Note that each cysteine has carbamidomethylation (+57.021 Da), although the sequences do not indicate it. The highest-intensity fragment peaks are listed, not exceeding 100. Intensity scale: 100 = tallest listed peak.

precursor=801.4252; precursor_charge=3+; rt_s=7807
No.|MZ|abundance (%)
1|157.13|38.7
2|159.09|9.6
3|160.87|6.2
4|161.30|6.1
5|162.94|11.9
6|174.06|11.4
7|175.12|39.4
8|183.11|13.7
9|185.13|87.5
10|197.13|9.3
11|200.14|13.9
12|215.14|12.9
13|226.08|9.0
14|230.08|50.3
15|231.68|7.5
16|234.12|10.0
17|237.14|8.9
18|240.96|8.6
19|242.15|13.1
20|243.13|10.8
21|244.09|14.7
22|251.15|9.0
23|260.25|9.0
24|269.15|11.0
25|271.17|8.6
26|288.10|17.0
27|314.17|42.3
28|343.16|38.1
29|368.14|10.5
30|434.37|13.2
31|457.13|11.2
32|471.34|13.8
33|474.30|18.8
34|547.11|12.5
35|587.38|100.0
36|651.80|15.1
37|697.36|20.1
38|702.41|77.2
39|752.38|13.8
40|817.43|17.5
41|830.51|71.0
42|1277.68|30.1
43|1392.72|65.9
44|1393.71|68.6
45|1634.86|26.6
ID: IAELDNILQDSCSLKDLSVIR
P(correct): 99%
Other candidates: none
Theoretical neutral mass: 2401.2523 Da
Error: +0.6 ppm
Stretches of unproven order: I1-A2, L4-I7, L8-Q9, S11-L14, S18-I20
Fragment assignments: a2 = 157.13, y1 = 175.12, b2 = 185.13, EL-CO internal = 215.14, DN internal = 230.08, LQ internal = 242.15, EL internal = 243.13, QD internal = 244.09, y2-NH3 = 271.17, b3 = 314.17, LDN internal = 343.16, y4 = 474.30, y5 = 587.38, y6 = 702.41, b7-NH3 = 752.38, y14++ = 817.43, y7 = 830.51, y11 = 1277.68, y12 = 1392.72, y12 isotope = 1393.71

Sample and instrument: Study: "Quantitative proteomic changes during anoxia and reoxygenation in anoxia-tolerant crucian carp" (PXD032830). The protease used was trypsin. The mass spectrometer used for acquisition was Q Exactive.